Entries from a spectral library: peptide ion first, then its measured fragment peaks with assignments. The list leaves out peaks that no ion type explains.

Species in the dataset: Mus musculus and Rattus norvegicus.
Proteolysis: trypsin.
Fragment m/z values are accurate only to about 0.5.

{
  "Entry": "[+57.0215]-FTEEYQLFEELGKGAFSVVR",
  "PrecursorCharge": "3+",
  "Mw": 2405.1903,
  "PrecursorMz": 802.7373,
  "moz": [306.15, 517.48, 564.29, 607.50, 646.59, 678.54, 720.09, 735.52, 736.52, 776.63, 840.67, 863.71, 865.06, 920.72, 922.27, 968.56, 969.60, 986.84, 1042.43, 1051.33, 1101.89],
  "rel": [233, 215, 305, 375, 579, 215, 1603, 1555, 378, 1497, 1099, 233, 257, 580, 4961, 468, 145, 4116, 973, 10000, 2347],
  "label": ["b2", "y10²⁺", "b4", "y5", "y12²⁺", "y6", "y13²⁺", "y7", "y7 13C", "y14²⁺", "y15²⁺", "y8", "b14²⁺", "y9", "y16²⁺", "b7", "b7 13C", "y17²⁺", "y18-H2O²⁺", "y18²⁺", "y19²⁺"]
}
Conf.: 85%